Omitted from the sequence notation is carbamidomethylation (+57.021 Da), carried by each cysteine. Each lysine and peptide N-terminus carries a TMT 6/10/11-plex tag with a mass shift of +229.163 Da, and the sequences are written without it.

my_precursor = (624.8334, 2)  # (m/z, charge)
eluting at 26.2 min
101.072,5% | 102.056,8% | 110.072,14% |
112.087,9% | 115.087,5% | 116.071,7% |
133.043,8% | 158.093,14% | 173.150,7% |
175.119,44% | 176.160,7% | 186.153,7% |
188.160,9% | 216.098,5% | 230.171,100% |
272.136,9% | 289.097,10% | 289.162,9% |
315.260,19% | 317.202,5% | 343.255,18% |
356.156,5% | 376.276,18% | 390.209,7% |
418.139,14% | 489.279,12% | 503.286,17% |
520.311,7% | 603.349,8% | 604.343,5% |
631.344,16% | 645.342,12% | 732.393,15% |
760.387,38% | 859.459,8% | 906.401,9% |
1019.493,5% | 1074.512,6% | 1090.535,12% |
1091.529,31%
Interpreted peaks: y1 175.119, y2 289.162, y3 390.209, y4 489.279, b1 343.255, b2 503.286, b3 631.344, b4 760.387, b5 859.459, y1-NH3 158.093, y2-NH3 272.136, a1 315.260, a3 603.349, a4 732.393, internal-TN 216.098, internal-CQ 289.097, internal-CQE 418.139, Imm-Q 101.072, Imm-E 102.056, Imm-R-NH3 112.087, Imm-C(cam) 133.043, tag ion 230.171
Rank 1: LCQEVTNR
Confidence in the match: near certain, 99%
Alternative assignments: n/a
PTMs: only the fixed ones | Monoisotopic mass: 1247.6495 Da | Precursor error: +2.2 ppm | Explained intensity: 70% | Bond coverage: 7 of 7 | From protein: FYVE and coiled-coil domain-containing protein 1 (Fyco1, Q8VDC1) | Protein positions: 1068-1075 | Protein's organism: Mus musculus | Order not fixed by the main ion series: none

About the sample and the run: The specimen is from Mus musculus. Proteolysis was carried out with trypsin. Acquired on Q Exactive HF.